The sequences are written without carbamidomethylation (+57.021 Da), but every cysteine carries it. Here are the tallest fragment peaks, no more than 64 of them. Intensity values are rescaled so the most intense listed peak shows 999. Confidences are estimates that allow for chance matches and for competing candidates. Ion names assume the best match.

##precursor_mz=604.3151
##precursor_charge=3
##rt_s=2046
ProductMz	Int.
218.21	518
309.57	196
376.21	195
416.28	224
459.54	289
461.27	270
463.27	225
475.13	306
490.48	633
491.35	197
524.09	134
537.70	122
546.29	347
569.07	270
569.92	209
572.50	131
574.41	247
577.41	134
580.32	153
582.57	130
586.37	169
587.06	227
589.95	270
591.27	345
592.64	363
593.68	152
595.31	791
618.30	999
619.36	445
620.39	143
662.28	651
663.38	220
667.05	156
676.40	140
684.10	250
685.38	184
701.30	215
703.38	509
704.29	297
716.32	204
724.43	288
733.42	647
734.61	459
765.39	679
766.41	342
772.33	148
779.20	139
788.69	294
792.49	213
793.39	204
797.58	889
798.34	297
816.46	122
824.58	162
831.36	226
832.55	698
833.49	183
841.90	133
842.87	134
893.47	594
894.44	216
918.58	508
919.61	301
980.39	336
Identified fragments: y2 (218.21) | y7^2+ (416.28) | y4 (461.27) | y12^3+ or b8^2+ (490.48) | y9^2+ (524.09) | y5 (574.41) | b5 (618.30) | b11-H2O^2+ (667.05) | y6-H2O (685.38) | y6 (703.38) | y6 13C (704.29) | b6 (765.39) | b6 13C (766.41) | y13^2+ (792.49) | b13^2+ (797.58) | b7 (893.47) | b7 13C (894.44) | y8 (918.58) | y8 13C (919.61) | b8 (980.39)
Call: ARDFQFQSKELNEAK - 0.99
Modified residues: none
Calculated mass: 1809.9010 Da
Precursor error: +12.4 ppm
Intensity explained: 42%
Backbone bonds with an ion: 9 of 14

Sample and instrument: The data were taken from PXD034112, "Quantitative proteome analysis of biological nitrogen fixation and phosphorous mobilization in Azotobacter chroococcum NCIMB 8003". The sample: organism: Azotobacter chroococcum; strain: NCIMB 8003; material: cells. Proteins were proteolysed with trypsin. Setup: Orbitrap Fusion, CID. The fragment scans are low resolution (about ±0.5 m/z).